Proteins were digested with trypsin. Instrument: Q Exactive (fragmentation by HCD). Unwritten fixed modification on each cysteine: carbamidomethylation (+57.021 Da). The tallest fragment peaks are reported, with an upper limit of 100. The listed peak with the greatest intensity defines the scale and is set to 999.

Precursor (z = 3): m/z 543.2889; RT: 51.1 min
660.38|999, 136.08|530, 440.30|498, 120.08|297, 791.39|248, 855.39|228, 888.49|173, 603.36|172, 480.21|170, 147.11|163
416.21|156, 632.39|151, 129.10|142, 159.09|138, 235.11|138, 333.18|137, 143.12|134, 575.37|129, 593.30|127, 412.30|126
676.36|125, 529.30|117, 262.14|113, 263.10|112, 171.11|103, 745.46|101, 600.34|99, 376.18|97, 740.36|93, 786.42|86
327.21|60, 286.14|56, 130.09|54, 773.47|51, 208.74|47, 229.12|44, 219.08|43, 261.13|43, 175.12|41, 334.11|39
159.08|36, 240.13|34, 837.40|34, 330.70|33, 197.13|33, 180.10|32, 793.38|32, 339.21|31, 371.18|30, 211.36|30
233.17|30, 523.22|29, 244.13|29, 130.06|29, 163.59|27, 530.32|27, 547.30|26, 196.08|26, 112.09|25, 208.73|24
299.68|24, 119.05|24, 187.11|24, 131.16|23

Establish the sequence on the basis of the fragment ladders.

The neutral mass calculated from the precursor m/z 543.2889 and charge 3+ is 1626.845 Da.

With water plus a proton (19.018) as the starting point, the y ladder from the C-terminus reads:
y1 147.11: +128.09 = K
y2 262.14: +115.03 = D
y3 333.18: +71.04 = A
y4 480.21: +147.03 = M(+15.99)
y5 593.30: +113.09 = L/I
y6 740.36: +147.06 = F
y7 855.39: +115.03 = D
Whole peptide (MH+) minus the last y ion: 772.46 = an unassigned stretch

Starting from a proton (1.007), the b series reads from the N-terminus:
b? 327.21: +326.20 = an unassigned stretch
b? 440.30: +113.09 = L/I
b? 603.36: +163.06 = Y
b? 660.38: +57.02 = G
b? 773.47: +113.09 = L/I
b? 888.49: +115.02 = D

Reading, N- to C-terminus: {326.20}LYGLDFLM(+15.99)ADK (unresolved stretches are given as masses). L is written for L/I.

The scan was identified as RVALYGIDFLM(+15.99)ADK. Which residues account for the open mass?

326.20: RVA, 326.207 by calculation
Whole peptide: calculated 1626.844 Da, measured 1626.845.

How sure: near certain
Fragment ions: 112.09 (imm. R-NH3); 120.08 (b2-NH3²⁺); 129.10 (y1-H2O); 130.09 (y1-NH3); 136.08 (imm. Y); 143.12 (internal VA-CO); 147.11 (y1); 171.11 (internal VA); 219.08 (internal M(+15.99)A); 229.12 (internal ID); 235.11 (internal DF-CO); 244.13 (y2-H2O); 261.13 (internal LM(+15.99)); 262.14 (y2); 263.10 (internal DF); 286.14 (internal GID); 327.21 (b3); 330.70 (b6²⁺); 333.18 (y3); 334.11 (internal M(+15.99)AD); 376.18 (internal IDF); 412.30 (a4); 416.21 (y4-CH4SO); 440.30 (b4); 480.21 (y4); 529.30 (y5-CH4SO); 575.37 (a5); 593.30 (y5); 603.36 (b5); 632.39 (a6); 660.38 (b6); 676.36 (y6-CH4SO); 740.36 (y6); 773.47 (b7); 791.39 (y7-CH4SO); 855.39 (y7); 888.49 (b8)